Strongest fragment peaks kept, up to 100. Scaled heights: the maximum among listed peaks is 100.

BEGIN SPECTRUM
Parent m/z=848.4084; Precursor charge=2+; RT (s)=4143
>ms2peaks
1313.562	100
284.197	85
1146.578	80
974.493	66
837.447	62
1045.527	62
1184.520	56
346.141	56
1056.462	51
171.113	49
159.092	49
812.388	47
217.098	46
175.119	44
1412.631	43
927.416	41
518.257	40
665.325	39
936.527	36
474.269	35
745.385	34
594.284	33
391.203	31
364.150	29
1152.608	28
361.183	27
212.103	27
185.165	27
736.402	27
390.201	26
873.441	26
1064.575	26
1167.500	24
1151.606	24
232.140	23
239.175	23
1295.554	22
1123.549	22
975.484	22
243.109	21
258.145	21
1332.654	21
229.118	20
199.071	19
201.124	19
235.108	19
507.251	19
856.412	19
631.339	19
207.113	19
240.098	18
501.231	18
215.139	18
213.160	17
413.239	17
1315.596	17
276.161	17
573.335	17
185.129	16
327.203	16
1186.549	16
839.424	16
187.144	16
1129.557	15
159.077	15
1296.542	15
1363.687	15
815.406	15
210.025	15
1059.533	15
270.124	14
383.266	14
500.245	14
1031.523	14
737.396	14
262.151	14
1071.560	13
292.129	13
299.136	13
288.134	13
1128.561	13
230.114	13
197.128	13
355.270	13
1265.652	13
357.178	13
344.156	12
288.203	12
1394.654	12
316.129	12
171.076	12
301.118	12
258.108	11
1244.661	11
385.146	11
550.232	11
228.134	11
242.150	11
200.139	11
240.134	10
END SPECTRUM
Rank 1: VALVEQEDFASGTSSR
Estimated probability: 99%
Molecular formula: C71H114N20O28
Calculated mass: 1694.8111 Da
Error: -5.2 ppm
Observed mass: 1694.802 Da
Residues the ladder does not order: V1-A2, G12-S14
Peak annotations: b2 (171.11) | y1 (175.12) | y2 (262.15) | b3 (284.20) | a4 (355.27) | int. VEQ (357.18) | b4 (383.27) | int. ALVE (413.24) | y5 (507.25) | y6 (594.28) | y7 (665.33) | y8 (812.39) | y9 (927.42) | y10 (1056.46) | y11-NH3 (1167.50) | y11 (1184.52) | y12-H2O (1295.55) | y12-NH3 (1296.54) | y12 (1313.56) | y13 (1412.63)

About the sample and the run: The sample was digested using trypsin. The instrument used was Q Exactive.